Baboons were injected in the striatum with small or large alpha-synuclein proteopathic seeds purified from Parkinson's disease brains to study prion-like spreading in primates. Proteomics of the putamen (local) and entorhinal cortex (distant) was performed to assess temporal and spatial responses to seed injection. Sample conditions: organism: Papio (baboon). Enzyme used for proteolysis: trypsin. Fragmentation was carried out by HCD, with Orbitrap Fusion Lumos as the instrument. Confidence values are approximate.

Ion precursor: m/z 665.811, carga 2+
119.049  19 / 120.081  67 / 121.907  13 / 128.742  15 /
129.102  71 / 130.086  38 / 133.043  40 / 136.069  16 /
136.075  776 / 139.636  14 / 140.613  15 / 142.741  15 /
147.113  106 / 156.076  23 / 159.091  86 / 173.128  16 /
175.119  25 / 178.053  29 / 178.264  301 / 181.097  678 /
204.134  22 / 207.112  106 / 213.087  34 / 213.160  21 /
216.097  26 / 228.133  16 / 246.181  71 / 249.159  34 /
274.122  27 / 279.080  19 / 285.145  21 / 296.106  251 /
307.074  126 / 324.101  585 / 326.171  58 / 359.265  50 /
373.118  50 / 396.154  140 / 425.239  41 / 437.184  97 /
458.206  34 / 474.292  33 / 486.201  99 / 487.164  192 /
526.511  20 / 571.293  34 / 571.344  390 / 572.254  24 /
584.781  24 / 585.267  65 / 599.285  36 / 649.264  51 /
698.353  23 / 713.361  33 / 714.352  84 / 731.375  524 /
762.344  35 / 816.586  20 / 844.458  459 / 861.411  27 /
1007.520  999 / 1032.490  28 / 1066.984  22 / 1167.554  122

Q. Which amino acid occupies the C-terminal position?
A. Lysine (K)

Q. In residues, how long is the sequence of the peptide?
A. 10 residues in total.

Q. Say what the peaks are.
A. 129.102 is y1-H2O, 130.086 is y1-NH3, 133.043 is imm C(cam), 136.075 is imm Y, 147.113 is y1, 213.087 is PD internal, 213.160 is IV internal, 246.181 is y2, 274.122 is IC[Carbamidomethyl] internal, 296.106 is a2, 324.101 is b2, 326.171 is PDI internal, 359.265 is y3, 373.118 is C[Carbamidomethyl]PD internal, 425.239 is PDIV internal, 437.184 is C[Carbamidomethyl]YI internal, 474.292 is y4, 486.201 is IC[Carbamidomethyl]PD internal, 487.164 is b3, 571.344 is y5, 713.361 is y6-H2O, 714.352 is y6-NH3, 731.375 is y6, 844.458 is y7, 1007.520 is y8, 1167.554 is y9

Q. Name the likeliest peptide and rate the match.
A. YC[Carbamidomethyl]YIC[Carbamidomethyl]PDIVK
Probability: 99%

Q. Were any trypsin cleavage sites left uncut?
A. No missed cleavages.

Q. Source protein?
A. Actin related protein 3B (A0A2I3M7K2, Papio anubis), residues 231 to 240; number of other genes with the same peptide: 2.

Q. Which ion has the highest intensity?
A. The peak at m/z 1007.520 is y8: the last 8 residues (YICPDIVK), charge 1+.